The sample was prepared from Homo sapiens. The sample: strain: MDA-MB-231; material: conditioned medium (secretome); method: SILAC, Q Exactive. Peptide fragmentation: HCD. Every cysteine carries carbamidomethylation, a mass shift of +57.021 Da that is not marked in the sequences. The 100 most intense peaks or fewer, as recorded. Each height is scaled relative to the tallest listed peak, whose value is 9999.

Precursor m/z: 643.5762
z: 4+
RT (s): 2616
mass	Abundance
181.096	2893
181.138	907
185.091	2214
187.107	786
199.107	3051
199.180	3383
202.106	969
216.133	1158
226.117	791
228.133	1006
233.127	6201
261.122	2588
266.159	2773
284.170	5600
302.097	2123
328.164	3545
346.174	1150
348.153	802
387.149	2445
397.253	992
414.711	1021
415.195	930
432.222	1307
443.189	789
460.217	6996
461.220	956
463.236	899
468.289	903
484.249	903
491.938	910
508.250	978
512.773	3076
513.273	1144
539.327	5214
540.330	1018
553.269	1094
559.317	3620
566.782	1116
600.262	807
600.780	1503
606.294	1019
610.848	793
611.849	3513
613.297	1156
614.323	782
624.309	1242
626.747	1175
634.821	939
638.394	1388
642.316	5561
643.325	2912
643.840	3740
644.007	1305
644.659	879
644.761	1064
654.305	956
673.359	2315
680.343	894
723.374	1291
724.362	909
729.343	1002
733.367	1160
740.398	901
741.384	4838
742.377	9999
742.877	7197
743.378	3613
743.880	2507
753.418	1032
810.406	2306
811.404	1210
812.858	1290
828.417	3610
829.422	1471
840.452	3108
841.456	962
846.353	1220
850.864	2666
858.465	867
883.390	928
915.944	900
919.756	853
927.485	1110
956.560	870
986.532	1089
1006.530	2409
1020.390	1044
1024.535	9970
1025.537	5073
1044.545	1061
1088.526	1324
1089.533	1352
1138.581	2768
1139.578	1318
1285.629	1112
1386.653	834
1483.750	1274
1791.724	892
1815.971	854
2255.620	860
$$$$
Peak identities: 742.377 = y14++ | 1024.535 = y10 | 742.877 = y14++ isotope | 460.217 = int PTFN | 233.127 = int PY-CO | 284.170 = y2 | 539.327 = y5 | 1025.537 = y10 isotope | 741.384 = b9 | 743.378 = y14++ 2nd isotope | 828.417 = b10 | 328.164 = int PTF-H2O | 840.452 = y8 | 512.773 = y10++ | 199.107 = b2-NH3 | 266.159 = y2-H2O | 1138.581 = y11 | 261.122 = int PY | 743.880 = y14++ 3rd isotope | 387.149 = int PSSD | 1006.530 = y10-H2O | 810.406 = b10-H2O | 185.091 = int SP | 829.422 = b10 isotope | 638.394 = y6 | 1089.533 = b12 isotope | 1088.526 = b12 | 1139.578 = y11 isotope | 723.374 = b9-H2O | 1483.750 = y14 | 624.309 = b8-H2O | 811.404 = b10-H2O isotope | 733.367 = y14-H2O++ | 216.133 = b2 | 346.174 = int PTF | 513.273 = y10++ isotope | 927.485 = y9 | 553.269 = b7-H2O | 753.418 = y7 | 414.711 = b10++ | 540.330 = y5 isotope | 397.253 = y3 | 841.456 = y8 isotope | 461.220 = int PTFN isotope | 724.362 = b9-NH3 | 468.289 = y4 | 484.249 = b6 | 915.944 = y17++ | 463.236 = b11++ | 348.153 = int SPY | 187.107 = int VS
First choice: SKGGPGSAVSPYPTFNPSSDVAALHK
P(correct): 0.99
Modified residues: none
Monoisotopic mass: 2570.2765 Da
Precursor error: -0.3 ppm
Matched intensity: 65%
Organism: Homo sapiens
Measured neutral mass: 2570.276 Da
Order not fixed by the main ion series: S1-K2, G3-G6, S7-V9, P13-F15, H25-K26